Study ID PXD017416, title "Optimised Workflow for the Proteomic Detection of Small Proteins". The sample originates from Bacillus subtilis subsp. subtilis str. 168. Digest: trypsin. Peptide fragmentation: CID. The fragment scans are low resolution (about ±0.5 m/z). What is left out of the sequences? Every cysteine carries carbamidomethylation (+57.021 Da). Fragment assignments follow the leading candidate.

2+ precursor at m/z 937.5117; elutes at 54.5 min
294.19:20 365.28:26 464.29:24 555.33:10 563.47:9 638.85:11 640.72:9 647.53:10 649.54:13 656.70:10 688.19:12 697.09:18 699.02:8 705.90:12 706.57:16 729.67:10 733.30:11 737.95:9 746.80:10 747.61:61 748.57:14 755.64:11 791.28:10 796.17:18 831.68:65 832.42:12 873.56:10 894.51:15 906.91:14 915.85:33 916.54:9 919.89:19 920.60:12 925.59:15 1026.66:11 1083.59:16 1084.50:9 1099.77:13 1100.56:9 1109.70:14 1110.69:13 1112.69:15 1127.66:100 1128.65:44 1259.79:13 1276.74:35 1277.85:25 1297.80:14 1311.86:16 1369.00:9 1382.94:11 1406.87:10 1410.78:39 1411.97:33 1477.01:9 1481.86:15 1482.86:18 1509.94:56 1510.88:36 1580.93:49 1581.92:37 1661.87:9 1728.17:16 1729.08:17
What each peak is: 1127.66: b11, 831.68: y16++, 747.61: y7, 1509.94: b15, 1580.93: b16, 1128.65: b11 isotope, 1410.78: b14, 1581.92: b16 isotope, 1510.88: b15 isotope, 1276.74: y12, 1411.97: b14 isotope, 365.28: y3, 1277.85: y12 isotope, 464.29: y4, 294.19: y2, 796.17: y15++, 1729.08: b17 isotope, 1728.17: b17, 1311.86: b13, 925.59: b9, 1109.70: b11-H2O, 748.57: y7 isotope, 1259.79: y12-NH3, 755.64: b15++, 638.85: y12++, 1026.66: b10, 1661.87: y16, 1477.01: y14, 563.47: y5
Peptide: VIANAEGNRTTPSVVAFK
Match confidence: 0.99
Also possible: none
Mods: none
Molecular formula: C82H136N24O26
Monoisotopic mass: 1873.0058 Da
Error: +1.6 ppm
Protein's organism: Bacillus subtilis
Measured neutral mass: 1873.009 Da